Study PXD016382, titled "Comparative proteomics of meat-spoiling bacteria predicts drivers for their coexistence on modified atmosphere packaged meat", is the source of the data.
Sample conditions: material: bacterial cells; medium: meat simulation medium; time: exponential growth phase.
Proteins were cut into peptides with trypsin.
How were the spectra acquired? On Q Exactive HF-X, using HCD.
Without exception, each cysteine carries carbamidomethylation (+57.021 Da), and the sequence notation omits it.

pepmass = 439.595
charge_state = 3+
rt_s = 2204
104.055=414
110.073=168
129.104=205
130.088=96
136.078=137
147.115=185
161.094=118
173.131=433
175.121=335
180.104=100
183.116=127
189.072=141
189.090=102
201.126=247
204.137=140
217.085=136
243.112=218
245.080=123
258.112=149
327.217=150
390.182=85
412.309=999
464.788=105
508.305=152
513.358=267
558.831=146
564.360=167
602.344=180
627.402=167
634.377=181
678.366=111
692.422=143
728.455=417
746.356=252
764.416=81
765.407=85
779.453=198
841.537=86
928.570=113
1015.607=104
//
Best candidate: ISTSSITNPIKR
Probability: 99%
PTMs: none | Elemental formula: C56H101N17O19 | Cleavages seen: 9 of 11 | Measured neutral mass: 1315.763 Da
Annotated peaks: 173.13 a(2); 175.12 y(1); 183.12 b(2)-H2O; 201.13 b(2); 464.79 y(8)^2; 508.31 y(9)^2; 513.36 y(4); 558.83 y(10)^2; 602.34 y(11)^2; 627.40 y(5); 728.46 y(6); 841.54 y(7); 928.57 y(8); 1015.61 y(9)